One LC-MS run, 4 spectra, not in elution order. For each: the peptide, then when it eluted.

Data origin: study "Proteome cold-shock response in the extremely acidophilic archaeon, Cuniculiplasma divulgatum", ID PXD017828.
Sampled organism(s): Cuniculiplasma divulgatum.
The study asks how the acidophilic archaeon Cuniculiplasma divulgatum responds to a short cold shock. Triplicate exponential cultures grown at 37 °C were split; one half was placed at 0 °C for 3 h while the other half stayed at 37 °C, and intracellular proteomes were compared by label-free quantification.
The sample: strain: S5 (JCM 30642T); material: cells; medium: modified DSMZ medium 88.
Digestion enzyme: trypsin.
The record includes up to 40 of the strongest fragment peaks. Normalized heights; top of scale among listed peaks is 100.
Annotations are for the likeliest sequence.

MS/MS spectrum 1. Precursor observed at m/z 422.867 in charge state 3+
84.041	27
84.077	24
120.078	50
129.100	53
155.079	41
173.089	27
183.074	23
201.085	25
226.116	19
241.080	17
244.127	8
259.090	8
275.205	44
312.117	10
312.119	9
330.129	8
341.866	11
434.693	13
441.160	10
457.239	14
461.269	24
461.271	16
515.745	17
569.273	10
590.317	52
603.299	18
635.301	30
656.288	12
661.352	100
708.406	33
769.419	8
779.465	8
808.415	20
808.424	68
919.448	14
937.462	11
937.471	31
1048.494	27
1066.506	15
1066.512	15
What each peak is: immonium F (120.08); a2 (173.09); b2-H2O (183.07); b2 (201.09); internal-EE-H2O (241.08); internal-DK (244.13); internal-EE (259.09); y2 (275.21); b3-H2O (312.12); b3 (330.13); b4-H2O (441.16); y4 (461.27); y10^2 (569.27); y5 (590.32); y6 (661.35); y7 (808.42); y8-H2O (919.45); y8 (937.46); y9-H2O (1048.49); y9 (1066.51)
Sequence: EAEEFAEADKK - 0.99
tR = 35.4 min

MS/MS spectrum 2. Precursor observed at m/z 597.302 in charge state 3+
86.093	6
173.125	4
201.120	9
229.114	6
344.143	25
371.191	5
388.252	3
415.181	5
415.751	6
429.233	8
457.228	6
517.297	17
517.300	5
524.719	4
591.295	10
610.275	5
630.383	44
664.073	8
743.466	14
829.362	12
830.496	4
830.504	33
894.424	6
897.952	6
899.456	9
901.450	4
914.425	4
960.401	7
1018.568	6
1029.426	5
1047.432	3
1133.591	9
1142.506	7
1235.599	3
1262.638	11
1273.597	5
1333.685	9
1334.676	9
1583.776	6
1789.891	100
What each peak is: a2 (201.12); b2 (229.11); b3 (344.14); internal-IEQ (371.19); y3 (388.25); internal-DDIA (415.18); y7^2 (415.75); a4 (429.23); b4 (457.23); y4 (517.30); precursor-H2O^3 (591.30); y5 (630.38); y6 (743.47); b8 (829.36); y7 (830.50); b9 (960.40); y9 (1018.57); b10-H2O (1029.43); b10 (1047.43); y10 (1133.59); b11-H2O (1142.51); y11 (1262.64); b12 (1273.60); y12 (1333.69); precursor (1789.89)
Sequence: LDDIAEDGMSLIEQIK - 0.99
tR = 75.9 min

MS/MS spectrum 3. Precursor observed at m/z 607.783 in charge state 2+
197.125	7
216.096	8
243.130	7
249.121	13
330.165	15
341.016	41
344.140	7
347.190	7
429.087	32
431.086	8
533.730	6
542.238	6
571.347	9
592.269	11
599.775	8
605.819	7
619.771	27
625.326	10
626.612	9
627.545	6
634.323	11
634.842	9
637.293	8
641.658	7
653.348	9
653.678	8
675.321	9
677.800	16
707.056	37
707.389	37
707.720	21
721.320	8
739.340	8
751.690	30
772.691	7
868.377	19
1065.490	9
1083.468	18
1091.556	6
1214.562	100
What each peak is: y2-NH3 (243.13); b2 (249.12); y3-NH3 (330.17); y3 (347.19); b5 (592.27); b6-H2O (721.32); b6 (739.34); b7 (868.38); b9 (1083.47); precursor (1214.56)
Sequence: FTIDDFESQI - 0.99
tR = 71.0 min

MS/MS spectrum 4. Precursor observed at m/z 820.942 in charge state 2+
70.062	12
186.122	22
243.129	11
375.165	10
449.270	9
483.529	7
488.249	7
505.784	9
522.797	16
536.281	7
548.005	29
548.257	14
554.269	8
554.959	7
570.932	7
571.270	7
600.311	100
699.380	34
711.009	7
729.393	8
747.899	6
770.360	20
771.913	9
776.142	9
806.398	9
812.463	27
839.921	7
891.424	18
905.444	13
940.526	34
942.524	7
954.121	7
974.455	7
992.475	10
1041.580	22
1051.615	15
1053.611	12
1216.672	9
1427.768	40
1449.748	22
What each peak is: a2 (186.12); internal-PNY (375.17); internal-PNYL (488.25); y5 (600.31); y6 (699.38); internal-PNYLQI (729.39); y7 (812.46); y8 (940.53); b9 (1041.58); y9 (1053.61); y10 (1216.67); y12 (1427.77); b13-NH3 (1449.75)
Sequence: NVPNYLQIVPAEQR - 0.99
tR = 59.1 min